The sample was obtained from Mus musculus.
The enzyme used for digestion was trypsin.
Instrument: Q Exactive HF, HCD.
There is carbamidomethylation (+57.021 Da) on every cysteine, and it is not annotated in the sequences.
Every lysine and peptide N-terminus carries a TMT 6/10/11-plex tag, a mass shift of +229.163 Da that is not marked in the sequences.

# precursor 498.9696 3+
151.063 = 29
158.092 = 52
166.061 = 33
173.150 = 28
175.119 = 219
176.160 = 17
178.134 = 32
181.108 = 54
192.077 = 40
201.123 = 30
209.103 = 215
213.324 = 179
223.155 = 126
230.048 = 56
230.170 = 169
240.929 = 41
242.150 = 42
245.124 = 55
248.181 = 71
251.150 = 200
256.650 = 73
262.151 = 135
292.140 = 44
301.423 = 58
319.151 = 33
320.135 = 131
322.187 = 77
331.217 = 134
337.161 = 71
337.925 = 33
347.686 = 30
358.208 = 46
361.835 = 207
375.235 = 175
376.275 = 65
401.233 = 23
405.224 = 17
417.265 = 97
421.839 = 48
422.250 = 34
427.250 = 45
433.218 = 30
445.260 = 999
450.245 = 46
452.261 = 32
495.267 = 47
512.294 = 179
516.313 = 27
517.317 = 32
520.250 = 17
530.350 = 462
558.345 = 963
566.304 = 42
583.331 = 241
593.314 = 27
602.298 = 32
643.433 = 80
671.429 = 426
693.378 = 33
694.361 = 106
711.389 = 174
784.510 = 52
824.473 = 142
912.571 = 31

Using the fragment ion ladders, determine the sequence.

The precursor has m/z 498.9696 and charge 3+, which gives a neutral mass of 1493.887 Da.

y series, read from the C-terminus, beginning at water plus a proton (19.018):
y1 175.119: +156.101 = R
y2 262.151: +87.032 = S
y3 375.235: +113.084 = L/I
y4 512.294: +137.059 = H
y5 583.331: +71.037 = A
y6 711.389: +128.058 = Q
y7 824.473: +113.084 = L/I
What remains between the final y ion and the whole peptide (MH+)? 670.42 = a gap (residues unknown)

Starting from a proton (1.007), the b series reads from the N-terminus:
b1 331.217: +330.210 = T with the terminal +229.16
b2 445.260: +114.043 = N
b3 558.345: +113.085 = L/I
b4 671.429: +113.084 = L/I
b5 784.510: +113.081 = L/I
b6 912.571: +128.061 = Q

Result: TNLLLQAHLSR, 1493.888 Da (calculated). Caveat: nothing in these steps tells L from I.

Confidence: 99%
Fragment assignments: 175.119 y1; 262.151 y2; 375.235 y3; 512.294 y4; 256.650 y4++; 583.331 y5; 711.389 y6; 824.473 y7; 331.217 b1; 445.260 b2; 558.345 b3; 671.429 b4; 784.510 b5; 912.571 b6; 158.092 y1-NH3; 245.124 y2-NH3; 358.208 y3-NH3; 495.267 y4-NH3; 566.304 y5-NH3; 693.378 y6-H2O; 694.361 y6-NH3; 347.686 y6-NH3++; 427.250 b2-H2O; 417.265 a2; 530.350 a3; 643.433 a4; 181.108 int(AH-CO); 201.123 int(LS); 209.103 int(AH); 223.155 int(HL-CO); 242.150 int(LQ); 251.150 int(HL); 322.187 int(AHL); 337.161 int(QAH); 450.245 int(LQAH); 230.170 intact tag